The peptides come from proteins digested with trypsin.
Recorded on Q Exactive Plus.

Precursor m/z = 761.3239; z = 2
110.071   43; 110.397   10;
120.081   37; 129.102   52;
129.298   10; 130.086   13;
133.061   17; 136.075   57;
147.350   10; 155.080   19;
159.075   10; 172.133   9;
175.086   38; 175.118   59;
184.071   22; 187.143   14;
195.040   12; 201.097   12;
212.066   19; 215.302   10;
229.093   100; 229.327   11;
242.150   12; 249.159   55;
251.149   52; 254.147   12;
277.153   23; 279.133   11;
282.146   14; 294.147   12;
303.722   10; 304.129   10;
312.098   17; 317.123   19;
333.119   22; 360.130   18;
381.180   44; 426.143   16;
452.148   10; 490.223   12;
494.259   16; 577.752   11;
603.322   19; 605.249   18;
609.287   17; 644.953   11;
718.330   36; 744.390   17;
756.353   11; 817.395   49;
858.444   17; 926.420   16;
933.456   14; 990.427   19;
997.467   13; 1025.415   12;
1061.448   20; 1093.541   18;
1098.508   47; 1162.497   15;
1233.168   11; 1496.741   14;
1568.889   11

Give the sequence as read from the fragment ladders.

The 2+ precursor ion, m/z 761.3239, has neutral mass 1520.633 Da.

Starting from water plus a proton (19.018), the y series reads from the C-terminus:
y2 294.147: +275.129 = a gap, perhaps F + Q, or K + M(+15.99)
y3 381.180: +87.033 = S
y4 494.259: +113.079 = L/I
y5 609.287: +115.028 = D
y6 756.353: +147.066 = F
y8 990.427: +234.074 = a gap, perhaps M(+15.99) + S
y9 1061.448: +71.021 = A
y10 1162.497: +101.049 = T
Delta (MH+ - last y): 359.14 = residues not identified by this step

b-ion series, N-terminus onward, starting at 1.007 (a proton):
b2 229.093: +228.086 = a gap, perhaps M + P, or N + N
b3 360.130: +131.037 = M

Sequence with mass gaps: <gap 228.086>MTA<gap 234.074>FDLS<gap 275.129>. L = Leu or Ile.

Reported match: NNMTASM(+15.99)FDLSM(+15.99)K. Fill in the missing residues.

228.086 Da is NN, whose residues add up to 228.086.
234.074 Da is SM(+15.99), whose residues add up to 234.067.
275.129 Da is M(+15.99)K, whose residues add up to 275.130.
The whole peptide comes to 1520.631 Da, against 1520.633 measured.

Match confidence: near certain, 99%
Ions assigned: y2 = 294.147; y3 = 381.180; y4 = 494.259; y5 = 609.287; y6 = 756.353; y8 = 990.427; y9 = 1061.448; y10 = 1162.497; b2 = 229.093; b3 = 360.130; y1-H2O = 129.102; y1-NH3 = 130.086; y8-CH4SO = 926.420; y10-CH4SO = 1098.508; b2-NH3 = 212.066; a2 = 201.097; int. MTA = 304.129; imm F = 120.081